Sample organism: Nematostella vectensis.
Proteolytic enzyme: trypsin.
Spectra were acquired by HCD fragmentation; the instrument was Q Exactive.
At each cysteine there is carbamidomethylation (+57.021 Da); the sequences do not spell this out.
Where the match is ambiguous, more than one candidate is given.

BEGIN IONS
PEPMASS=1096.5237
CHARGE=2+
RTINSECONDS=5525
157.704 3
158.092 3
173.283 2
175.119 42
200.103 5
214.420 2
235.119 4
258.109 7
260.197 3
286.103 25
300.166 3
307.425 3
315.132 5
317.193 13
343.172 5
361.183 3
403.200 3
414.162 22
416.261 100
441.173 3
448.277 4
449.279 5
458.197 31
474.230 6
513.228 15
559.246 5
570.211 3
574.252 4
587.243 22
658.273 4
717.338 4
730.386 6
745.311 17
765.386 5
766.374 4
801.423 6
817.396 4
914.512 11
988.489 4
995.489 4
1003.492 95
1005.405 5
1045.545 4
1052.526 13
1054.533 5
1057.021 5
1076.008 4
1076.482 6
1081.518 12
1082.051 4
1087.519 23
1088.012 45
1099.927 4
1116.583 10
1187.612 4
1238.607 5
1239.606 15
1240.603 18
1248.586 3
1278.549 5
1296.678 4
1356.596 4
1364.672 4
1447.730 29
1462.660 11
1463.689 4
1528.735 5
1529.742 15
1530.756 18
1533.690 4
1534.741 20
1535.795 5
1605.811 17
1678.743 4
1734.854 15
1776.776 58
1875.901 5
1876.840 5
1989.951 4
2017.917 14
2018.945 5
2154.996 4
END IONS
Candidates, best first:
#1 ADRDEASPYAAMLAAQDVAAR (prob. 99%)
Precursor error: +0.0 ppm
Share of listed intensity explained: 68%
Backbone bonds with an ion: 16 of 20
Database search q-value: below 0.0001
Protein match: 40S ribosomal protein S14 (NEMVEDRAFT_v1g165664, A7S2J5)
Stretches of unproven order: A1-D2, P8-Y9, Q16-D17
Peak assignments: [(158.092, "y1-NH3"), (175.119, "y1"), (200.103, "int(AQ)"), (300.166, "y3-NH3"), (315.132, "int(AQD)"), (317.193, "y3"), (343.172, "b3"), (403.200, "int(PYAA)"), (416.261, "y4"), (441.173, "b4-NH3"), (458.197, "b4"), (559.246, "a5"), (570.211, "b5-NH3"), (574.252, "b11++"), (587.243, "b5"), (658.273, "b6"), (730.386, "y7"), (745.311, "b7"), (801.423, "y8"), (914.512, "y9"), (1003.492, "y19++"), (1045.545, "y10"), (1076.482, "b10"), (1087.519, "precursor-H2O++"), (1088.012, "precursor-NH3++"), (1116.583, "y11"), (1187.612, "y12"), (1278.549, "b12"), (1447.730, "y14"), (1462.660, "b14"), (1533.690, "b15"), (1534.741, "y15"), (1605.811, "y16"), (1734.854, "y17"), (1776.776, "b17"), (2017.917, "b20")]